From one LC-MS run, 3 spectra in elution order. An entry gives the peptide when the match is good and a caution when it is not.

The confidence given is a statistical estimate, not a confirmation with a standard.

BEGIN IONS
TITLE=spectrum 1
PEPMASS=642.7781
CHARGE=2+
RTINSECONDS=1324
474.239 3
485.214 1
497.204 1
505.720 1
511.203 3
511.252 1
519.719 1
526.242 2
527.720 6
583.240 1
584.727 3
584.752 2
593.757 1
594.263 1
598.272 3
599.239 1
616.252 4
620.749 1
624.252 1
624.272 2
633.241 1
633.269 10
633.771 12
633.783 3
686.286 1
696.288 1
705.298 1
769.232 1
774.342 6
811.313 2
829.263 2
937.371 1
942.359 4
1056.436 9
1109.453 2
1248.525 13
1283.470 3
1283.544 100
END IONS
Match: KDMVDPVT[Phospho]GDK
Assignment confidence: less likely, 35%
Precursor neutral mass: 1283.542 Da
Peak annotations:
474.24: b4
599.24: y5
633.77: p-18^2
696.29: y6
811.31: y7

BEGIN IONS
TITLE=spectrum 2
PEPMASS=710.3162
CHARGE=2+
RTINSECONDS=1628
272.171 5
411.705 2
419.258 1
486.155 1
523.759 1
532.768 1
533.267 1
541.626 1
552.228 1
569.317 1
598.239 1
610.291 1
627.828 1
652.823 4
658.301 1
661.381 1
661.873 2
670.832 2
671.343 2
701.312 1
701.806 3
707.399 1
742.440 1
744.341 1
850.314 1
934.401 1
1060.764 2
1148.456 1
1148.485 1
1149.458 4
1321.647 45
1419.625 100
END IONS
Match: unassigned
Precursor neutral mass: 1418.618 Da

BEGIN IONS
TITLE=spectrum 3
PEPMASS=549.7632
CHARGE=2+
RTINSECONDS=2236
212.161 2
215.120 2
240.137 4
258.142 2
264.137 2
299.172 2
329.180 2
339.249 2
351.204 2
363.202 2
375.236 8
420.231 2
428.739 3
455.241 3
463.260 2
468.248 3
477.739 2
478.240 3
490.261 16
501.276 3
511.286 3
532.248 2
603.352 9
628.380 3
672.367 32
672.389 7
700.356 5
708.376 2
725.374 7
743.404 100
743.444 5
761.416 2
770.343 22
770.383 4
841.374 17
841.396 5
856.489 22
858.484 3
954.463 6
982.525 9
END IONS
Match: GSLAS[Phospho]LDSLR
Assignment confidence: almost certain, 99%
Precursor neutral mass: 1097.512 Da
Peak annotations:
240.14: b3-18
258.14: b3
329.18: b4
375.24: y3
428.74: y8-98^2
477.74: y8^2
490.26: y4
511.29: b6-98
603.35: y5
672.37: y6-98
743.40: y7-98
770.34: y6
841.37: y7
856.49: y8-98
954.46: y8

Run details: Source organism: Homo sapiens. Experimental condition: strain: HEK293T; material: cell lysate; extract: TiO2 phosphopeptide enrichment. Protease: trypsin.